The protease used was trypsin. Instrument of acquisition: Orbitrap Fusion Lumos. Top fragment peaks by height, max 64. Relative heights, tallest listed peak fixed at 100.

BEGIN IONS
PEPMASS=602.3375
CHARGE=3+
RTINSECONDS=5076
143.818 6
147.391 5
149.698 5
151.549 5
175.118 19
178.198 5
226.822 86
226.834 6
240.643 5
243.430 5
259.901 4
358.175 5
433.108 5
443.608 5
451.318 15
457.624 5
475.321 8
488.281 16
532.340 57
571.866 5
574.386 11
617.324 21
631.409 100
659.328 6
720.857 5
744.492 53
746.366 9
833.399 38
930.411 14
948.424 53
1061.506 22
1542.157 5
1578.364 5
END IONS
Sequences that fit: {"[TMTpro]-LGGVLLDSEEALER": "almost certain, 99%"}
Theoretical neutral mass: 1803.9903 Da
Precursor mass error: +0.2 ppm
Precursor neutral mass: 1803.991 Da
Stretches of unproven order: L1-G2, A11-E13
Labelled peaks: 175.118 (y1) | 475.321 (b2) | 488.281 (y4) | 532.340 (b3) | 617.324 (y5) | 631.409 (b4) | 744.492 (b5) | 746.366 (y6) | 833.399 (y7) | 930.411 (y8-H2O) | 948.424 (y8) | 1061.506 (y9)